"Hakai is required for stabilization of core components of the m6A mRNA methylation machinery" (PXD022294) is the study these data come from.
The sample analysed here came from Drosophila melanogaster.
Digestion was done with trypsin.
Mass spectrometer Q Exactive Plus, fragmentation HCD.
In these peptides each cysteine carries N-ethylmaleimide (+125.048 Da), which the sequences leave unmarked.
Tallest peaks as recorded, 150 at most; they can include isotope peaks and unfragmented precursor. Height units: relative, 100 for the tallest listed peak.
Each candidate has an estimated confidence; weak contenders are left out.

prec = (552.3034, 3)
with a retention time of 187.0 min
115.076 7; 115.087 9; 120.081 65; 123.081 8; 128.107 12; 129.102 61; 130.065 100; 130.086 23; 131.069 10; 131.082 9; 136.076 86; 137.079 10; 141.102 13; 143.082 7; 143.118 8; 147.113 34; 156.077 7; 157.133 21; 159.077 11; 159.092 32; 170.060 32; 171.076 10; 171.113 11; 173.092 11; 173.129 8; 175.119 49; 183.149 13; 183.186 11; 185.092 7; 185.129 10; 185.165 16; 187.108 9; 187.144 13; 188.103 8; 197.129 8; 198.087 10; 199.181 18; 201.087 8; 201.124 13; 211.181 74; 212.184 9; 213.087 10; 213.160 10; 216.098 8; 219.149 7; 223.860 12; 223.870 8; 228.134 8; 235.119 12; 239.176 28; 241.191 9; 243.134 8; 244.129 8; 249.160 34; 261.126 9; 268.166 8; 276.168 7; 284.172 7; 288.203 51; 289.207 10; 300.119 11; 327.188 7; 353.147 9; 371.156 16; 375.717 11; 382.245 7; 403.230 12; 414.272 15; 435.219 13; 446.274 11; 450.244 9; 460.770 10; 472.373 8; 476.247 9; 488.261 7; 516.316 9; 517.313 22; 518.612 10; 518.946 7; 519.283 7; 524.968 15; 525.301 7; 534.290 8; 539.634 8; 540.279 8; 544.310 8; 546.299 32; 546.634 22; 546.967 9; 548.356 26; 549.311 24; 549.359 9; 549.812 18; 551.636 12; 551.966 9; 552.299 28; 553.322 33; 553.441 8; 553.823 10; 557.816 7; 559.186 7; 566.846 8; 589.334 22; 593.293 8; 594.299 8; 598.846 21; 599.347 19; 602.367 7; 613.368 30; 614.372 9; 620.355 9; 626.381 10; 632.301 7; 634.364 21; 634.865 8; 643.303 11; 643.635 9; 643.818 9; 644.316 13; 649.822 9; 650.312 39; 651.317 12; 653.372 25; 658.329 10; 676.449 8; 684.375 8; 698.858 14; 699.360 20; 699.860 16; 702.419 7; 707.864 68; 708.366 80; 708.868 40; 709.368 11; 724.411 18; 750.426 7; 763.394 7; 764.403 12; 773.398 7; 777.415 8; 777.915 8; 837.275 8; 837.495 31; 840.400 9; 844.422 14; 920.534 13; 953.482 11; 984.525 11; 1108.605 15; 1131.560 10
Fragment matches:
175.119	y1
188.103	a2
198.087	b2-H2O
216.098	b2
300.119	b3-NH3
327.188	y5++
371.156	b4-NH3
403.230	y3
516.316	y4
517.313	y9-CH4SO++
540.279	b6-H2O
546.299	prec-H2O+++
546.634	prec-H2O+++ iso1
546.967	prec-H2O+++ iso2
549.311	y9++
549.812	y9++ iso1
552.299	prec+++
566.846	y10-CH4SO++
598.846	y10++
599.347	y10++ iso1
602.367	y11-CH4SO++
634.364	y11++
634.865	y11++ iso1
653.372	y5
724.411	y6
837.495	y7
920.534	y8-CH4SO
984.525	y8
Ranking:
1. QSTAAVIM[Oxidation]LAHLLDR [confident]
Calculated monoisotopic mass: 1653.8872 Da
Mass error: +0.7 ppm
Backbone bonds with an ion: 11 of 14
Measured neutral mass: 1653.888 Da